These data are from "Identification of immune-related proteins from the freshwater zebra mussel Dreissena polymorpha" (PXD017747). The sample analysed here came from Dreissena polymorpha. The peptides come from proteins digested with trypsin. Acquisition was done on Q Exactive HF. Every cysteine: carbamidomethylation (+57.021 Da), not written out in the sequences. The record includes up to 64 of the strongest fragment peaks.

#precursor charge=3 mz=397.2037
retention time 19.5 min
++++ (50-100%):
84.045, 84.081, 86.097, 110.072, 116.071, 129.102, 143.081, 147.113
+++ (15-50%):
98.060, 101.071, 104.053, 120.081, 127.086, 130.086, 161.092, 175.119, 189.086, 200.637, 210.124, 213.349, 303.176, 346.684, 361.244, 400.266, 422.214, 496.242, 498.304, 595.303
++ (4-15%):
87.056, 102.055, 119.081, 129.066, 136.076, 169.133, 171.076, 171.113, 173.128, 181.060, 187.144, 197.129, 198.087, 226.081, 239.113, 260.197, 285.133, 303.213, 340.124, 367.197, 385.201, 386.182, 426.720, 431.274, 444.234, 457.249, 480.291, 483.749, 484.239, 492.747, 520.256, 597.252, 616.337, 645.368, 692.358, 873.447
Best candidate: STQNNFHTLK, 0.99
PTMs: none
Calculated mass: 1188.5887 Da
Explained intensity: 53%
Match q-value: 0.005
From protein: Fibrinogen C-terminal domain-containing protein (DPMN_177875, A0A9D4IJD2)
Taxon: Dreissena polymorpha
Precursor neutral mass: 1188.589 Da
Assignments: 84.045 (immonium Q-NH3), 84.081 (immonium K-NH3), 86.097 (immonium L/I), 87.056 (immonium N), 101.071 (immonium Q), 110.072 (immonium H), 120.081 (immonium F), 129.102 (y1-H2O), 130.086 (y1-NH3), 147.113 (y1), 161.092 (a2), 171.076 (b2-H2O), 189.086 (b2), 260.197 (y2), 361.244 (y3), 386.182 (internal FHT), 480.291 (y4-H2O), 492.747 (y8-NH3²⁺), 498.304 (y4), 595.303 (precursor²⁺), 645.368 (y5), 873.447 (y7)